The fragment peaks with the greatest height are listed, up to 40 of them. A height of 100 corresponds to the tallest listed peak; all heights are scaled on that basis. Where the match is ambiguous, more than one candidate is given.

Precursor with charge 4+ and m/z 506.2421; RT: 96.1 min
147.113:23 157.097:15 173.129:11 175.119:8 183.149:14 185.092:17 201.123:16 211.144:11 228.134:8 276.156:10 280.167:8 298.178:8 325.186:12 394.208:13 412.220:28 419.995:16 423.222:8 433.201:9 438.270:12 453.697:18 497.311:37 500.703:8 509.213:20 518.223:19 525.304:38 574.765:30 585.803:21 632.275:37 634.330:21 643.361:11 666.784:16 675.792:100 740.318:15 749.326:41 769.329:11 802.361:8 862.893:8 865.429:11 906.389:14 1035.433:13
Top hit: SPLGGIFSDIEHN[-17.0265]HC[+57.0215]VEK
Confidence: 0.70
Marked peaks:
147.113,y1
276.156,y2
769.329,y6
906.389,y7
453.697,y7^2+
1035.433,y8
518.223,y8^2+
574.765,y9^2+
632.275,y10^2+
675.792,y11^2+
749.326,y12^2+
862.893,y15^2+
185.092,b2
298.178,b3
412.220,b5
525.304,b6
509.213,y8-H2O^2+
666.784,y11-H2O^2+
740.318,y12-H2O^2+
280.167,b3-H2O
394.208,b5-H2O
157.097,a2
497.311,a6
183.149,internal-PL-CO
211.144,internal-PL
228.134,internal-LGG
325.186,internal-PLGG
438.270,internal-PLGGI

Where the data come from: Organism: Saccharomyces cerevisiae. Sample conditions: treatment: anti-FLAG pull-down (bait Xrn1-FLAG); extract: SDS-PAGE in-gel tryptic digest. The digest was prepared with trypsin. Acquisition: HCD on Q Exactive.